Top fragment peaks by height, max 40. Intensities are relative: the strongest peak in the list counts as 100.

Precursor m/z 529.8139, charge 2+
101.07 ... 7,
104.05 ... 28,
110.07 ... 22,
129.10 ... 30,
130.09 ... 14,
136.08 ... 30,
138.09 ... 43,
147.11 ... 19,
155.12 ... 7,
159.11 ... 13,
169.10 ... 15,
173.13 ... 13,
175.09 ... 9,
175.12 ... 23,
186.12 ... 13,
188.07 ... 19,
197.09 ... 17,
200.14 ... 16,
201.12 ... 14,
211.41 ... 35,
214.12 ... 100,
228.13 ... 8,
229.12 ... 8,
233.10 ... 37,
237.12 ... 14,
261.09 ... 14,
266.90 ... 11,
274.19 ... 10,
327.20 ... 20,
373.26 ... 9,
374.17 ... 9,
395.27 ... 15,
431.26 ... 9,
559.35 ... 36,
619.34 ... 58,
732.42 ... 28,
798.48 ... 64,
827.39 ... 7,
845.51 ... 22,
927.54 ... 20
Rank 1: VNLISTGQVK
ID confidence: 99%
Alternatives: none close
PTMs: none | Elemental formula: C46H83N13O15 | Theoretical neutral mass: 1057.6132 Da | Precursor error: +0.1 ppm | Intensity explained: 39% | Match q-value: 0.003 | Precursor neutral mass: 1057.613 Da
Interpreted peaks:
101.07 ... 7 (Imm-Q),
104.05 ... 28 (?),
110.07 ... 22 (?),
129.10 ... 30 (y1-18),
130.09 ... 14 (y1-17),
136.08 ... 30 (?),
138.09 ... 43 (?),
147.11 ... 19 (y1),
155.12 ... 7 (?),
159.11 ... 13 (?),
169.10 ... 15 (?),
173.13 ... 13 (?),
175.09 ... 9 (?),
175.12 ... 23 (?),
186.12 ... 13 (a2),
188.07 ... 19 (?),
197.09 ... 17 (b2-17),
200.14 ... 16 (?),
201.12 ... 14 (?),
211.41 ... 35 (?),
214.12 ... 100 (b2),
228.13 ... 8 (?),
229.12 ... 8 (?),
233.10 ... 37 (?),
237.12 ... 14 (?),
261.09 ... 14 (?),
266.90 ... 11 (?),
274.19 ... 10 (?),
327.20 ... 20 (b3),
373.26 ... 9 (?),
374.17 ... 9 (STGQ internal),
395.27 ... 15 (?),
431.26 ... 9 (y4),
559.35 ... 36 (?),
619.34 ... 58 (y6),
732.42 ... 28 (y7),
798.48 ... 64 (?),
827.39 ... 7 (?),
845.51 ... 22 (y8),
927.54 ... 20 (?)

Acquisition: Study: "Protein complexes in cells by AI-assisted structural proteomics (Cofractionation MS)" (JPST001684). Sample species: Bacillus subtilis subsp. subtilis str. 168. Protein digestion was performed with trypsin. Instrument for these spectra: Q Exactive.